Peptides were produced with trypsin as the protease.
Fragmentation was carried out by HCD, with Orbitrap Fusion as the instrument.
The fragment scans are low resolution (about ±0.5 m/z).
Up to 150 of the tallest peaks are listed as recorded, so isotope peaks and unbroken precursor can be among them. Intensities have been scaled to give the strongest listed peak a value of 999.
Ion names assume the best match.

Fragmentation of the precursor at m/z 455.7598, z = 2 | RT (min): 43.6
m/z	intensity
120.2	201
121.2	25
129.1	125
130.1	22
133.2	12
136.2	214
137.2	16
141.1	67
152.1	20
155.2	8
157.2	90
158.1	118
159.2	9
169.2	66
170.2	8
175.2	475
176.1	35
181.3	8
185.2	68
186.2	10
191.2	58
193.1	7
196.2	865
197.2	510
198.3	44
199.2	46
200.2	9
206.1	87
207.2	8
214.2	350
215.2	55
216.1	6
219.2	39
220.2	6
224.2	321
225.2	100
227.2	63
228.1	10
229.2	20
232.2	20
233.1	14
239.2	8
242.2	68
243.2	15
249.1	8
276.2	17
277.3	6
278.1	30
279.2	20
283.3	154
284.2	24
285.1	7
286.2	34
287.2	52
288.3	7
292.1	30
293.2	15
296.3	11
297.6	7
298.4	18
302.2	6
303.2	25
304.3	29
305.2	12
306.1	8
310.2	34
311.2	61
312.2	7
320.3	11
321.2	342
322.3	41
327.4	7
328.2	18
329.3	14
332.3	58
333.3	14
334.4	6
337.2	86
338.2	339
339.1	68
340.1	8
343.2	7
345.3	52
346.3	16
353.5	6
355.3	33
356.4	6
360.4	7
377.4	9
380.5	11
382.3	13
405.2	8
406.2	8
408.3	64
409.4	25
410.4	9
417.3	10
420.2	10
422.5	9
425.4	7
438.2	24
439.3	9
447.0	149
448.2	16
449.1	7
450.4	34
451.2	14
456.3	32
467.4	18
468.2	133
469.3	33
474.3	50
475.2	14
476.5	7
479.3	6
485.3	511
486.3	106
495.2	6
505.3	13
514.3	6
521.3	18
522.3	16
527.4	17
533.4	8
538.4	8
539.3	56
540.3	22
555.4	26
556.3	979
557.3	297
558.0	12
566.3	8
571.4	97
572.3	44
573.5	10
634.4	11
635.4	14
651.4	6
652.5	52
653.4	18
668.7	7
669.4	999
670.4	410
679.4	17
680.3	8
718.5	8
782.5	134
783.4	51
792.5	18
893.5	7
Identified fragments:
imm F	120.2
imm Y	136.2
y1-H2O+	157.2
y1-NH3+	158.1
y1+	175.2
a2+	214.2
b2-H2O+	224.2
b2+	242.2
y2-NH3+	321.2
b3-H2O+	337.2
y2+	338.2
b3+	355.3
b3+ M+1	356.4
b4-H2O+	408.3
p-H2O++	447.0
y3-NH3+	468.2
y3-NH3+ M+1	469.3
y3+	485.3
y3+ M+1	486.3
y4-NH3+	539.3
y4-NH3+ M+1	540.3
b5-H2O+	555.4
y4+	556.3
y4+ M+1	557.3
y5-NH3+	652.5
y5-NH3+ M+1	653.4
y5+	669.4
y5+ M+1	670.4
y6+	782.5
y6+ M+1	783.4
Possible sequences:
1. QLLAFYR - 0.99
Mods: none; Elemental formula: C44H67N11O10; Calculated mass: 909.5072 Da; Precursor error: -2.4 ppm; Explained intensity: 62%; Backbone bonds with an ion: 6 of 6; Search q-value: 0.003; Order not shown by the fragments: none